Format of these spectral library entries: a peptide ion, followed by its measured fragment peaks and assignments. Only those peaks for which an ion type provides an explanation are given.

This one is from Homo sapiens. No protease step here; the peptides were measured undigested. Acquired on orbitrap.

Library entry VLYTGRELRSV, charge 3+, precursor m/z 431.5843
118.087 <0.020>[y(1)] 136.076 <0.311>[imm(Y)] 185.165 <0.322>[a(2)]
205.119 <0.021>[y(2)] 213.160 <0.049>[b(2)] 237.125 <0.044>[internal YT-CO]
249.160 <0.052>[internal LY-CO] 265.120 <0.024>[internal YT] 277.155 <0.014>[internal LY]
408.739 <0.034>[y(7)²⁺] 459.267 <0.112>[y(8)²⁺] 474.303 <0.060>[y(4)]
532.286 <0.015>[y(9)-NH3²⁺] 540.795 <1.000>[y(9)²⁺] 588.332 <0.031>[b(10)²⁺]
597.337 <0.547>[y(10)²⁺] 603.349 <0.023>[y(5)] 799.443 <0.074>[y(7)-NH3]
801.422 <0.014>[b(7)-H2O] 899.501 <0.020>[y(8)-H2O] 900.494 <0.092>[y(8)-NH3]
1062.567 <0.120>[y(9)-H2O]
Posterior probability: 99%

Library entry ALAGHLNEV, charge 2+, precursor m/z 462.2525
72.081 <0.256>[imm(V)] 84.045 <0.026>[imm(E-H2O)] 86.097 <1.000>[imm(L/I)]
102.056 <0.054>[imm(E)] 110.072 <0.130>[imm(H)] 118.087 <0.160>[y(1)]
157.134 <0.888>[a(2)] 185.129 <0.240>[b(2)] 195.088 <0.038>[internal GH]
229.119 <0.105>[y(2)-H2O] 251.152 <0.052>[internal HL] 266.126 <0.237>[internal AGH]
308.173 <0.035>[internal GHL] 379.210 <0.180>[internal LAGH] 450.246 <0.034>[b(5)]
563.329 <0.026>[b(6)] 594.295 <0.050>[y(5)-NH3] 611.317 <0.028>[y(5)]
677.375 <0.030>[b(7)] 722.349 <0.036>[y(7)-NH3] 739.379 <0.054>[y(7)]
Posterior probability: 99%

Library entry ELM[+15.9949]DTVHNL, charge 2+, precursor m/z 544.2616
84.045 <0.207>[imm(E-H2O)] 86.097 <1.000>[imm(L/I)] 87.057 <0.165>[imm(N)]
102.056 <0.170>[a(1)] 110.072 <0.473>[imm(H)] 132.103 <0.149>[y(1)]
215.140 <0.445>[a(2)] 229.119 <0.251>[y(2)-NH3] 243.133 <0.175>[b(2)]
246.146 <0.110>[y(2)] 372.159 <0.342>[b(3)-H2O] 383.206 <0.404>[y(3)]
482.267 <0.231>[y(4)] 565.303 <0.107>[y(5)-H2O] 583.312 <0.399>[y(5)]
680.333 <0.166>[y(6)-H2O] 681.320 <0.136>[y(6)-NH3] 698.339 <0.624>[y(6)]
845.387 <0.150>[y(7)]
Posterior probability: 99%